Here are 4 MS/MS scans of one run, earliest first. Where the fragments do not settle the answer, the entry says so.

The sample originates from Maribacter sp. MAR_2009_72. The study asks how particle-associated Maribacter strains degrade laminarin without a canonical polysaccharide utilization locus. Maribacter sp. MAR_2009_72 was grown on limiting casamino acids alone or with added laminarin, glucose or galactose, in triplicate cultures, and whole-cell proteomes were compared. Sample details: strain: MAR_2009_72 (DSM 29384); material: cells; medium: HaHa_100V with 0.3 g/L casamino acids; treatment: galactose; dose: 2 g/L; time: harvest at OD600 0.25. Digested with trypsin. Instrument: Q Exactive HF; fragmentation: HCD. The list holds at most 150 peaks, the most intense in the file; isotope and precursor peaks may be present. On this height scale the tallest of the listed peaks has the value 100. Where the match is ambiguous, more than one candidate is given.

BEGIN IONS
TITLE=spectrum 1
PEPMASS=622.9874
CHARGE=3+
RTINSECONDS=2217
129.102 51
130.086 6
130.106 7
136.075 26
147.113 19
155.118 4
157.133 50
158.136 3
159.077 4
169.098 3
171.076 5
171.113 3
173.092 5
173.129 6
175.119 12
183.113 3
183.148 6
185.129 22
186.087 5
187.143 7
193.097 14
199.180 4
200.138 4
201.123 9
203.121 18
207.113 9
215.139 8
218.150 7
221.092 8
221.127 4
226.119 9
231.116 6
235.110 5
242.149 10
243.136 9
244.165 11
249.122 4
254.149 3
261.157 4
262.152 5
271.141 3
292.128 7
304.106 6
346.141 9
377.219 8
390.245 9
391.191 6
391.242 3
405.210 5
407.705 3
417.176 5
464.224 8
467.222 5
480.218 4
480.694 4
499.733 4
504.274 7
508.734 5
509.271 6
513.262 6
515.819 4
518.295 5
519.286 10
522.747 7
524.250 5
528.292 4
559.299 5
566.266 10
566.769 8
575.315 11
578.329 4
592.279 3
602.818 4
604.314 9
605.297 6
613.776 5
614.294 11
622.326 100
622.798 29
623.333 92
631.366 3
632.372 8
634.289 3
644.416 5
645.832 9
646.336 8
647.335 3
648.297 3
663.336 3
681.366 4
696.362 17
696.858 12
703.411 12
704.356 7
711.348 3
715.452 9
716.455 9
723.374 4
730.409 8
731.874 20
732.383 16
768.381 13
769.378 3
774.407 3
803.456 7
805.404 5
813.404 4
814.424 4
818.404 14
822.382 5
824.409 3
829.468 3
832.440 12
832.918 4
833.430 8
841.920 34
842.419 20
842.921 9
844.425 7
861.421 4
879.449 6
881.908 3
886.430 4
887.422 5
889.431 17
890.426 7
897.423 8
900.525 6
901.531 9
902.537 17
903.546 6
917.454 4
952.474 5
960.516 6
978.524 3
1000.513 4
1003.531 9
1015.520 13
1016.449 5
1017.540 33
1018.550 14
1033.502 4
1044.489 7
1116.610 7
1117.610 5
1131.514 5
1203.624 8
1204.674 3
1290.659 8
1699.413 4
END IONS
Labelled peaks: no assignments
Leading candidate: no confident match

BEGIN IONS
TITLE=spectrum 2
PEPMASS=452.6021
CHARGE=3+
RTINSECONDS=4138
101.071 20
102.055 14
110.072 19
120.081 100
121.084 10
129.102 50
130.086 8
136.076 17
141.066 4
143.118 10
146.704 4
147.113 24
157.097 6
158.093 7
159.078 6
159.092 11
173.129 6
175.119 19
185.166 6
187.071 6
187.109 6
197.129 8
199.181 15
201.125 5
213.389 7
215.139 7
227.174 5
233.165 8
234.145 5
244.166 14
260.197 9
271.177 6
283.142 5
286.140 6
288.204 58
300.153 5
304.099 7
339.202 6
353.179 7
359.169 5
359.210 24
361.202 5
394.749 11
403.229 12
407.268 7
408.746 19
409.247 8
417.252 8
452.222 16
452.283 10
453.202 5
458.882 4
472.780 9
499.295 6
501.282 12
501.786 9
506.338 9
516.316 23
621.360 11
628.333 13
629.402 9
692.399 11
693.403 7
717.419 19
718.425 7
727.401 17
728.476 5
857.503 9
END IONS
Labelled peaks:
175.119 y1+ +R
288.204 y2+ +I
403.229 y3+ +D
516.316 y4+ +I
629.402 y5+ +L
728.476 y6+ +V
857.503 y7+ +E
157.097 b2+ +VG
499.295 b5+ +DKV
628.333 b6+ +E
727.401 b7+ +V
158.093 y1-NH3+
271.177 y2-NH3+
129.102 a2+
102.055 imm E
Leading candidate: VGDKVEVLIDIR (very high, 99%)

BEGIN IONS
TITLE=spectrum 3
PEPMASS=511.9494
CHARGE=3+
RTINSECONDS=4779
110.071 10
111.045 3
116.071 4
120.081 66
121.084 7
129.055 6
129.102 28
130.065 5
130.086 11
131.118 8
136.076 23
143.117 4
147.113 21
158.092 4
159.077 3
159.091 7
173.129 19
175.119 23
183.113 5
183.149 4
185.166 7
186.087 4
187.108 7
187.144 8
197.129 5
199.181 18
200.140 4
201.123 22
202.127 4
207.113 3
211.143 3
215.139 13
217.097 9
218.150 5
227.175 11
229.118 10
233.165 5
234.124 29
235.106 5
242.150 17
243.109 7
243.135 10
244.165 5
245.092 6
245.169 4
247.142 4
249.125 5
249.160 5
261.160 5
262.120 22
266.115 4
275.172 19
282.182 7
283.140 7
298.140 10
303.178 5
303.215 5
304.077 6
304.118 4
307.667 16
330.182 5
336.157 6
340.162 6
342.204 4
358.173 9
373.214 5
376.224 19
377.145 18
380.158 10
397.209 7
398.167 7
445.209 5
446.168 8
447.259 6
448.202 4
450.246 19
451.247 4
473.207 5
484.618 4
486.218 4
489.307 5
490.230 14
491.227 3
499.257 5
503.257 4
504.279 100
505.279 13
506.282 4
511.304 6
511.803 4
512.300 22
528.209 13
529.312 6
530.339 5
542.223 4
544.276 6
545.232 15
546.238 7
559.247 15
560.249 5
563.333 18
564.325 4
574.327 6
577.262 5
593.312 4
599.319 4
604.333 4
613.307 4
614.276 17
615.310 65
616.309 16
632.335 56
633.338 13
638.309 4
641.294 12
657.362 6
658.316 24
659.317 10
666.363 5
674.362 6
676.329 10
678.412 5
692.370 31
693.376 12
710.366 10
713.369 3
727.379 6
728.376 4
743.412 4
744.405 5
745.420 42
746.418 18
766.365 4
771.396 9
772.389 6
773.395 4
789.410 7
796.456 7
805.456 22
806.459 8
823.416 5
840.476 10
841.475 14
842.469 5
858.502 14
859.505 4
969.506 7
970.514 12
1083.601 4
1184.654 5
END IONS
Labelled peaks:
147.113 y1+ +K
218.150 y2+ +A
275.172 y3+ +G
376.224 y4+ +T
447.259 y5+ +A
504.279 y6+ +G
632.335 y7+ +Q
745.420 y8+ +L
373.214 y8++
858.502 y9+ +L
262.120 b2+ +NF
377.145 b3+ +D
490.230 b4+ +L
577.262 b5+ +S
676.329 b6+ +V
789.410 b7+ +L
129.102 y1-H2O+
130.086 y1-NH3+
200.140 y2-H2O+
201.123 y2-NH3+
615.310 y7-NH3+
307.667 y7-H2O++
841.475 y9-NH3+
245.092 b2-NH3+
473.207 b4-NH3+
559.247 b5-H2O+
658.316 b6-H2O+
771.396 b7-H2O+
772.389 b7-NH3+
234.124 a2+
158.092 int QG-CO
159.077 int TG
186.087 int QG
187.108 int SV
199.181 int LL-CO
227.175 int LL
229.118 int DL
242.150 int LQ
358.173 int QGAT
120.081 imm F
121.084 imm F iso1
202.127 y2-NH3+ iso1
505.279 y6+ iso1
506.282 y6+ iso2
560.249 b5-H2O+ iso1
616.309 y7-NH3+ iso1
633.338 y7+ iso1
659.317 b6-H2O+ iso1
746.418 y8+ iso1
773.395 b7-NH3+ iso1
859.505 y9+ iso1
Leading candidate: NFDLSVLLQGATGAK (very high, 99%)

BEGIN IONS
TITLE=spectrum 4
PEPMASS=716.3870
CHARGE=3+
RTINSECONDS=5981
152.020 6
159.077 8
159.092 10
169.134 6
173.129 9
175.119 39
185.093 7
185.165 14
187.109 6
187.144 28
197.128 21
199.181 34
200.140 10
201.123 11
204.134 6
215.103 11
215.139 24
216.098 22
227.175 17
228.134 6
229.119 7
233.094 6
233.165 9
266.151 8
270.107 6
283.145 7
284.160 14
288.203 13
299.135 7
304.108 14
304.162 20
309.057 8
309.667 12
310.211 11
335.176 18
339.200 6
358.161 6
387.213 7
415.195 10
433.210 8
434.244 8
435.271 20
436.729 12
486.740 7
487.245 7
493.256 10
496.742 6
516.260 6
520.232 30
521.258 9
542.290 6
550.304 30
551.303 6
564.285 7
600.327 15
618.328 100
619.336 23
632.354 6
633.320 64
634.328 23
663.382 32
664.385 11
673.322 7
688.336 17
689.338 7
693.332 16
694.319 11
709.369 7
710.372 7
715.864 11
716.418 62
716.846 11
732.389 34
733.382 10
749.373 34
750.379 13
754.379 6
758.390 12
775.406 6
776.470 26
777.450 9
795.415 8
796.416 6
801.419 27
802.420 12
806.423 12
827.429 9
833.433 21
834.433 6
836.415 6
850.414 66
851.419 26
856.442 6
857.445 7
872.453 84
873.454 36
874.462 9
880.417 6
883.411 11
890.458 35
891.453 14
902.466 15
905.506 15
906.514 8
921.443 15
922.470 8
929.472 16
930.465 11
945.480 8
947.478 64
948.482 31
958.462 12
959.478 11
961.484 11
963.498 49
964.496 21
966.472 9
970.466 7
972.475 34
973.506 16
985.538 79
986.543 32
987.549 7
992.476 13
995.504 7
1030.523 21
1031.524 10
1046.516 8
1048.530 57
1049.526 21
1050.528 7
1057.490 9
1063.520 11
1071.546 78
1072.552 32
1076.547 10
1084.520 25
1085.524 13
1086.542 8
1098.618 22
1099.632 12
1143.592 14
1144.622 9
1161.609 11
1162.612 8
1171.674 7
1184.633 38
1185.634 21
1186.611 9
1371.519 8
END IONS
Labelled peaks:
204.134 y2+ +GK
335.176 y3+ +M
434.244 y4+ +V
618.328 y6+ +PS
309.667 y6++
749.373 y7+ +M
850.414 y8+ +T
963.498 y9+ +I
758.390 b7+
857.445 b8+ +V
972.475 b9+ +D
486.740 b9++
1071.546 b10+ +V
1184.633 b11+ +I
187.109 y2-NH3+
600.327 y6-H2O+
945.480 y9-H2O+
339.200 b4-NH3+
710.372 p-H2O+++
266.151 int PSV-H2O
284.160 int PSV
159.092 imm W
487.245 b9++ iso1
619.336 y6+ iso1
750.379 y7+ iso1
851.419 y8+ iso1
964.496 y9+ iso1
1072.552 b10+ iso1
1185.634 b11+ iso1
Leading candidate: IKGGWTDVDVIITMPSVMGK (high, 90%)
Probably co-isolated: KAMLEDIAILTGGTVISEER, 3+, precursor 716.05. Ions: y1+ 175.119, b2+ 200.140, y2+ 304.162, y4+ 520.232, y5+ 633.320, b6+ 688.336, y6+ 732.389, b7+ 801.419, y7+ 833.433, b8+ 872.453, y8+ 890.458, y9+ 947.478, b9+ 985.538, y10+ 1048.530, b10+ 1098.618, y11+ 1161.609